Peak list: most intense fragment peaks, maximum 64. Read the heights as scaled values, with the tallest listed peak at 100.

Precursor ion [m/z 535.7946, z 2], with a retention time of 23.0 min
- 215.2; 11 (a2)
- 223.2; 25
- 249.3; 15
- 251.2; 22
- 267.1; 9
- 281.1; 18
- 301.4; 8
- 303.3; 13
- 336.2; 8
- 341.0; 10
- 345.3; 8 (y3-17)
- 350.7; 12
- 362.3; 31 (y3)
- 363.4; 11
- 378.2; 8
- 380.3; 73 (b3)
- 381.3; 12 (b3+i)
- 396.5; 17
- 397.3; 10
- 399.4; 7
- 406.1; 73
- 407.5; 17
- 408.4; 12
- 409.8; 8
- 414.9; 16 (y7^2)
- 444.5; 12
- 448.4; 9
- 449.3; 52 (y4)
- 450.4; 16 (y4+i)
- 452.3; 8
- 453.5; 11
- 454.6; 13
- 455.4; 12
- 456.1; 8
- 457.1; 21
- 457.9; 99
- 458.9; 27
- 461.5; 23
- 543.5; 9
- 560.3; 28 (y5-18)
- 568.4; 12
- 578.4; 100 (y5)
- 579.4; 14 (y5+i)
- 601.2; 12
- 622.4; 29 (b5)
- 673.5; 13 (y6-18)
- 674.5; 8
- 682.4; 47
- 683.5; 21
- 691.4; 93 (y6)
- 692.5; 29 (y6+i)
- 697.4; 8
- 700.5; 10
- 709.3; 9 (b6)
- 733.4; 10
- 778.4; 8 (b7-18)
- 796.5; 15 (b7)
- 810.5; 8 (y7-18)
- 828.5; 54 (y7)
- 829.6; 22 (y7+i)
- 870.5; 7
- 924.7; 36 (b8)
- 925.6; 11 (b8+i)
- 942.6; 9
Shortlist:
1. LEHIESSKK (confidence 0.99)
Mods: none | Monoisotopic mass: 1069.5768 Da | Error: -2.0 ppm | Explained intensity: 50% | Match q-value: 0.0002 | From protein: LysR family transcriptional regulator (B9G79_16200, A0A1Z3NBZ8) | Protein positions: 166-174 | Species: Bdellovibrio bacteriovorus | Residues whose order the peaks leave open: L1-E2

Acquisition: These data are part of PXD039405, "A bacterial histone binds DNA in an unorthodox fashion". The digest was prepared with trypsin. Fragmentation was carried out by CID. MS2 resolution: low (0.5 m/z tolerance).